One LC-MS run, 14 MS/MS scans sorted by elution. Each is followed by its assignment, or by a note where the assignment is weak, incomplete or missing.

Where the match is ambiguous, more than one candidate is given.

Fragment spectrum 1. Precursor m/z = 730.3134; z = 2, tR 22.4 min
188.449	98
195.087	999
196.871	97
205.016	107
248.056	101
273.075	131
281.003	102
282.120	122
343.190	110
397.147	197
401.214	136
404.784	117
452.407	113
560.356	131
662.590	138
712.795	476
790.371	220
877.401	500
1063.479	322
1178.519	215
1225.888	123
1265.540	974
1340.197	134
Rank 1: GHSDWSTSNSPER
Chance of being right: 0.99
Peak identities: {"401.214": "y3", "790.371": "y7", "877.401": "y8", "1063.479": "y9", "1178.519": "y10", "1265.540": "y11", "195.087": "b2", "282.120": "b3", "397.147": "b4"}

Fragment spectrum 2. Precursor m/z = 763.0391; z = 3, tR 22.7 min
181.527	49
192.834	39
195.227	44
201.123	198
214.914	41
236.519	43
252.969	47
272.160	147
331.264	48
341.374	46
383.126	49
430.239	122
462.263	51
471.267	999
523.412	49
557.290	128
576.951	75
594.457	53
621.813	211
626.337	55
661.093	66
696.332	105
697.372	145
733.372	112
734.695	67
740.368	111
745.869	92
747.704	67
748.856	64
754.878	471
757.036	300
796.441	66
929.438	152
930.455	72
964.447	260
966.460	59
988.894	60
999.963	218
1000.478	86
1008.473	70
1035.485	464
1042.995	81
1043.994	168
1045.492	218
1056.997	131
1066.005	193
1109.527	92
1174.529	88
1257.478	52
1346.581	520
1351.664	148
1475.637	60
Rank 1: SIAASEQSRDEGDQVAGRPASR
Chance of being right: 0.90
Peak identities: {"430.239": "y4", "471.267": "y9(2+)", "557.290": "y11(2+)", "621.813": "y12(2+)", "1008.473": "y19(2+)", "1043.994": "y20(2+)", "696.332": "y20(3+)", "201.123": "b2", "272.160": "b3", "930.455": "b9", "1045.492": "b10", "1174.529": "b11", "1346.581": "b13", "929.438": "b18(2+)", "1056.997": "b21(2+)", "626.337": "y6-17", "697.372": "y7-17", "796.441": "y8-17", "462.263": "y9-18(2+)", "748.856": "y14-17(2+)", "964.447": "y18-17(2+)", "999.963": "y19-17(2+)", "1035.485": "y20-17(2+)", "757.036": "p-18(3+)"}

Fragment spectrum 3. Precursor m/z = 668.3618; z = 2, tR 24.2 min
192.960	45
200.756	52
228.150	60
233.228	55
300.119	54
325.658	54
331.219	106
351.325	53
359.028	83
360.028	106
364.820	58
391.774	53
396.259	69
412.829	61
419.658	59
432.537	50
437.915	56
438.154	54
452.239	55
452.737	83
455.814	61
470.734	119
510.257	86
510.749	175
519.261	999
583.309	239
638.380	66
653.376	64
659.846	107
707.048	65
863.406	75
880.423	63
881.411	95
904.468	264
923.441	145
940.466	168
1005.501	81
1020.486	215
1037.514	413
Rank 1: GIKPPGYYERR
Chance of being right: 0.90
Peak identities: {"331.219": "y2", "940.466": "y7", "470.734": "y7(2+)", "1037.514": "y8", "519.261": "y8(2+)", "583.309": "y9(2+)", "396.259": "b4", "1005.501": "b9", "923.441": "y7-17", "1020.486": "y8-17", "510.257": "y8-18(2+)", "510.749": "y8-17(2+)", "659.846": "p-17(2+)"}

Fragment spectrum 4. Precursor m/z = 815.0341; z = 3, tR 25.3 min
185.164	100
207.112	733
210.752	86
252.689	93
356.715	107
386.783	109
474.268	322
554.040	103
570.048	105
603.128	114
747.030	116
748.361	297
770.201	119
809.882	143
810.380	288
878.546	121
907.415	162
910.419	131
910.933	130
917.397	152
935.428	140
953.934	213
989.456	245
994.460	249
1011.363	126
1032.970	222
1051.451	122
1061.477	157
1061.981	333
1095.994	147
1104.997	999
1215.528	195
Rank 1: AYSGSASSNPQRQDSPNEAFSSR
Chance of being right: 0.90
Peak identities: {"810.380": "y7", "994.460": "y9", "809.882": "y14(2+)", "910.419": "y16(2+)", "953.934": "y17(2+)", "989.456": "y18(2+)", "1032.970": "y19(2+)", "1061.477": "y20(2+)", "1104.997": "y21(2+)", "1095.994": "y21-18(2+)", "207.112": "a2", "1061.981": "y20(2+) isotope"}

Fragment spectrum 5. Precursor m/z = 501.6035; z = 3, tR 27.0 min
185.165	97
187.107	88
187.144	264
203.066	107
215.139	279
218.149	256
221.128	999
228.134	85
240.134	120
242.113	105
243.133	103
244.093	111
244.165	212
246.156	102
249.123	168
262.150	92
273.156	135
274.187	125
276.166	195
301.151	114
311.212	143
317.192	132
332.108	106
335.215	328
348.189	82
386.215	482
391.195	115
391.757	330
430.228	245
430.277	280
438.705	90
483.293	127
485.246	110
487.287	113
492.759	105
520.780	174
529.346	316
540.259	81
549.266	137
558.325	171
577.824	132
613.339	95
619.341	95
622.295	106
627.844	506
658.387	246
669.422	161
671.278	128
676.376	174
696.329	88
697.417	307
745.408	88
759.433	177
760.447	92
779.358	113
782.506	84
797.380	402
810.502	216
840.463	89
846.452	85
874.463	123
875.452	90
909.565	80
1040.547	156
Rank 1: TFTLAEVQKHNSK
Chance of being right: 0.99
Peak identities: {"348.189": "y3", "485.246": "y4", "613.339": "y5", "840.463": "y7", "1040.547": "y9", "520.780": "y9(2+)", "627.844": "y11(2+)", "249.123": "b2", "221.128": "a2"}
Probably co-isolated: AKRPMIIVGSGVTEHPDAK, charge 4, m/z 502.28; its peaks: y2 218.149, y4 430.228, y6 696.329, b6 697.417, y7 797.380, b7 810.502, b8 909.565

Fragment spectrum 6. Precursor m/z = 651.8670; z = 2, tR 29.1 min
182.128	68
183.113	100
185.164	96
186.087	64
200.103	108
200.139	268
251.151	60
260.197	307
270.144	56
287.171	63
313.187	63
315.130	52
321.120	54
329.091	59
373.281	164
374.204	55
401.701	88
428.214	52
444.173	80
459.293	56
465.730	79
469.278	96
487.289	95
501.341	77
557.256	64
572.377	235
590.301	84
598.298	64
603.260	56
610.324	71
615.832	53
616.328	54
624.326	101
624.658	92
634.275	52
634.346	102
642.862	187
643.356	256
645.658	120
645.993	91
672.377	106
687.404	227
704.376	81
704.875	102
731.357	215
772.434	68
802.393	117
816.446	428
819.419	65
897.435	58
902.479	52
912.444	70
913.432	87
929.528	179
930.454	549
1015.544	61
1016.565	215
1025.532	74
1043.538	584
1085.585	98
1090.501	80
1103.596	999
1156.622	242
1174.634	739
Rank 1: KASSIEDAQLIK
Chance of being right: 0.99
Peak identities: {"260.197": "y2", "373.281": "y3", "501.341": "y4", "572.377": "y5", "687.404": "y6", "816.446": "y7", "929.528": "y8", "1016.565": "y9", "1103.596": "y10", "1174.634": "y11", "200.139": "b2", "287.171": "b3", "374.204": "b4", "487.289": "b5", "616.328": "b6", "731.357": "b7", "802.393": "b8", "401.701": "b8(2+)", "930.454": "b9", "465.730": "b9(2+)", "1043.538": "b10", "1156.622": "b11", "1085.585": "y10-18", "182.128": "b2-18", "183.113": "b2-17", "270.144": "b3-17", "469.278": "b5-18", "912.444": "b9-18", "913.432": "b9-17", "1025.532": "b10-18", "459.293": "a5", "1015.544": "a10", "642.862": "p-18(2+)", "643.356": "p-17(2+)", "200.103": "int AQ", "313.187": "int AQL", "315.130": "int DAQ", "428.214": "int DAQL", "444.173": "int EDAQ"}

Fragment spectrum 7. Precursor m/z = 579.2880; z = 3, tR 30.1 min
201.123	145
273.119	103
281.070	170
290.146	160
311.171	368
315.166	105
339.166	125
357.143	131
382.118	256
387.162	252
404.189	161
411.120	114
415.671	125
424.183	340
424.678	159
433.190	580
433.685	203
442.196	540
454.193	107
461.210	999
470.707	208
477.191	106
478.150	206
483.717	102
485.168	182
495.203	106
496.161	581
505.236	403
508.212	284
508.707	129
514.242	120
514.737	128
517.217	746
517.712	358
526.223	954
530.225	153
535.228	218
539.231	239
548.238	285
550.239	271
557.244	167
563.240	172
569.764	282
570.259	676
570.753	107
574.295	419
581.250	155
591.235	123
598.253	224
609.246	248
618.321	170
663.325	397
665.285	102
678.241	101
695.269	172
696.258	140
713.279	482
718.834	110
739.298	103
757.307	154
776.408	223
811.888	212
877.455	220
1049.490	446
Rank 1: ISVDGSKPATEEFEAR
Chance of being right: 0.90
Peak identities: {"1049.490": "y9", "718.834": "y13(2+)", "811.888": "y15(2+)", "201.123": "b2", "505.236": "y4-17"}

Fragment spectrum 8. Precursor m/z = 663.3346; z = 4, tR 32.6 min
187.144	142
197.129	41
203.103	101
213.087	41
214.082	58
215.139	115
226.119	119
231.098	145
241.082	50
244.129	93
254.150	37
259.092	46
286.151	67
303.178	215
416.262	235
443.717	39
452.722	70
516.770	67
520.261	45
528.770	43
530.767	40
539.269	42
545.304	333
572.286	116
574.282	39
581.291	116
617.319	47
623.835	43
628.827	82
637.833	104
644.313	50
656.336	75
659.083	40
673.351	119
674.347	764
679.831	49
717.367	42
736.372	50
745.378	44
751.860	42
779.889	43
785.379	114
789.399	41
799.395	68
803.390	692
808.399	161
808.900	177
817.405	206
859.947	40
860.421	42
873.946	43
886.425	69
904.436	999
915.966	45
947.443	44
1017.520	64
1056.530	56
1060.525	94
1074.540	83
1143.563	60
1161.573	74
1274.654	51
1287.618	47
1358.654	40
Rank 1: DKSTGKDQSITIASGSGLTEEEIQR
Chance of being right: 0.99
Peak identities: {"303.178": "y2", "416.262": "y3", "545.304": "y4", "674.347": "y5", "803.390": "y6", "904.436": "y7", "452.722": "y7(2+)", "1017.520": "y8", "1074.540": "y9", "244.129": "b2", "617.319": "b6", "947.443": "b9", "1060.525": "b10", "530.767": "b10(2+)", "1161.573": "b11", "581.291": "b11(2+)", "1274.654": "b12", "637.833": "b12(2+)", "673.351": "b13(2+)", "745.378": "b15(2+)", "817.405": "b17(2+)", "873.946": "b18(2+)", "286.151": "y2-17", "656.336": "y5-18", "785.379": "y6-18", "886.425": "y7-18", "443.717": "y7-18(2+)", "1056.530": "y9-18", "528.770": "y9-18(2+)", "1287.618": "y12-18", "644.313": "y12-18(2+)", "1358.654": "y13-18", "679.831": "y13-18(2+)", "226.119": "b2-18", "1143.563": "b11-18", "572.286": "b11-18(2+)", "628.827": "b12-18(2+)", "736.372": "b15-18(2+)", "779.889": "b16-18(2+)", "808.399": "b17-18(2+)", "915.966": "b19-17(2+)", "659.083": "p-17(4+)", "187.144": "int IT-28", "197.129": "int IT-18", "203.103": "int TE-28", "213.087": "int TE-18", "215.139": "int IT", "231.098": "int TE", "241.082": "int EE-18", "259.092": "int EE", "808.900": "b17-18(2+) isotope"}

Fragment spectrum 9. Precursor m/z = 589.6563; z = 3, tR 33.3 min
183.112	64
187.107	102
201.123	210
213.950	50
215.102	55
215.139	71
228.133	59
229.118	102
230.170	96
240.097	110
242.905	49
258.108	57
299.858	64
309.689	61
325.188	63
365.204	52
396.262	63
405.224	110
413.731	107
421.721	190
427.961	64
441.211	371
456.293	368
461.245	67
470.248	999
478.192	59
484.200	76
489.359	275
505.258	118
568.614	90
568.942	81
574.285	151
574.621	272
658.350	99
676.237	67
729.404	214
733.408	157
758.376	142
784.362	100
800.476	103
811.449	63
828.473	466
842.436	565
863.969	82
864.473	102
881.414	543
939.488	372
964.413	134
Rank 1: GPLHPVQVPPSSDPIAR
Chance of being right: 0.90
Peak identities: {"456.293": "y4", "658.350": "y6", "842.436": "y8", "421.721": "y8(2+)", "939.488": "y9", "470.248": "y9(2+)", "405.224": "b4", "729.404": "b7", "365.204": "b7(2+)", "828.473": "b8", "461.245": "y9-18(2+)", "811.449": "b8-17", "800.476": "a8", "228.133": "int VQ", "325.188": "int PVQ", "484.200": "int PPSSD"}

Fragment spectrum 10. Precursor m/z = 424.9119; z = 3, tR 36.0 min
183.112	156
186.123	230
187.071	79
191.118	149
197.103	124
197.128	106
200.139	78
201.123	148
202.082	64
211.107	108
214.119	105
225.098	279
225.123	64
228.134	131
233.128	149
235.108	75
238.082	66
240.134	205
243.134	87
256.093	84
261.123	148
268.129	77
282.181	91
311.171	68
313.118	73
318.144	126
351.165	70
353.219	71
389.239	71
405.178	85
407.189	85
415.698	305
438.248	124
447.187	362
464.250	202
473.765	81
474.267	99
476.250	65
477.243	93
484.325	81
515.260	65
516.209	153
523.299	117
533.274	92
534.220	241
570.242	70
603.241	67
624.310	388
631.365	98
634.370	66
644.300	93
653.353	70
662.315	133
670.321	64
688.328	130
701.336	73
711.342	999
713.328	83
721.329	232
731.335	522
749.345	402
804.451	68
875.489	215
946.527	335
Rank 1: LNVAAARPWFK
Chance of being right: 0.90
Peak identities: {"804.451": "y6", "875.489": "y7", "438.248": "y7(2+)", "946.527": "y8", "473.765": "y8(2+)", "523.299": "y9(2+)", "228.134": "b2", "211.107": "b2-17", "200.139": "a2"}

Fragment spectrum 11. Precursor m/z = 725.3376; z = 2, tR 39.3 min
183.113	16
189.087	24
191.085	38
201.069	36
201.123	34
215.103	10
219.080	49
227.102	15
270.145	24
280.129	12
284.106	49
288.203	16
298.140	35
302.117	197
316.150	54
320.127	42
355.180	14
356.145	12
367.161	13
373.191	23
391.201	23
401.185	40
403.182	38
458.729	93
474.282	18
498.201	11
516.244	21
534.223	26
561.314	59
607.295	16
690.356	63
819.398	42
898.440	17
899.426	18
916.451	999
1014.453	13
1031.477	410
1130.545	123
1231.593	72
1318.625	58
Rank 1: MSTVDPEESWLR
Chance of being right: 0.99
Peak identities: {"288.203": "y2", "474.282": "y3", "561.314": "y4", "690.356": "y5", "819.398": "y6", "916.451": "y7", "458.729": "y7(2+)", "1031.477": "y8", "516.244": "y8(2+)", "1130.545": "y9", "1231.593": "y10", "1318.625": "y11", "219.080": "b2", "320.127": "b3", "534.223": "b5", "898.440": "y7-18", "899.426": "y7-17", "1014.453": "y8-17", "607.295": "y10-18(2+)", "201.069": "b2-18", "302.117": "b3-18", "401.185": "b4-18", "191.085": "a2", "183.113": "int TV-18", "189.087": "int ST", "201.123": "int TV", "215.103": "int VD", "227.102": "int PE", "298.140": "int TVD-18", "316.150": "int TVD", "356.145": "int PEE", "403.182": "int STVD"}

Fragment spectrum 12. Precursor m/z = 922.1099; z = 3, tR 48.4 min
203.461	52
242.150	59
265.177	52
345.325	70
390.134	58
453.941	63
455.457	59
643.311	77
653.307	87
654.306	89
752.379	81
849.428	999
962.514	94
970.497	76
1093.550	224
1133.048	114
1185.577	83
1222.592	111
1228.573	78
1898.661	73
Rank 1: SDLQGPGSTDKVVEEEMLPVMAEFR
Chance of being right: 0.90
Peak identities: {"653.307": "y5", "752.379": "y6", "849.428": "y7", "962.514": "y8", "1093.550": "y9", "1222.592": "y10", "1185.577": "b12", "242.150": "int LQ", "390.134": "int EEM"}

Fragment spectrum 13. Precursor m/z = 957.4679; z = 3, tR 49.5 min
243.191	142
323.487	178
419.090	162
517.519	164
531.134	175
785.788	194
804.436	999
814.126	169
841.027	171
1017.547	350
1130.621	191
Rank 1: MNPEPEVASDADEELIINVPFTGQVR
Chance of being right: 0.60
Next best: something else, 0.40
Peak identities: {"804.436": "y7", "1017.547": "y9", "1130.621": "y10"}

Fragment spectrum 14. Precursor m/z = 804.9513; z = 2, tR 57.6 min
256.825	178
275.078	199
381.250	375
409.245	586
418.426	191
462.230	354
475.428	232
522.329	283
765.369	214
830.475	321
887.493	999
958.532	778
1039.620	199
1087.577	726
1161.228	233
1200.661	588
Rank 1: (pyro)-QIAILEAGGVVLGETR
Chance of being right: 0.90
Peak identities: {"462.230": "y4", "830.475": "y8", "887.493": "y9", "958.532": "y10", "1087.577": "y11", "1200.661": "y12", "409.245": "b4", "522.329": "b5", "381.250": "a4"}

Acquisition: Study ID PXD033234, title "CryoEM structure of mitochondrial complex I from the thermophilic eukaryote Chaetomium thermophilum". Source species: Thermochaetoides thermophila. Conditions of this sample: material: purified mitochondrial complex I. Enzyme: trypsin. Fragmentation was carried out by HCD, with Orbitrap Fusion Lumos as the instrument.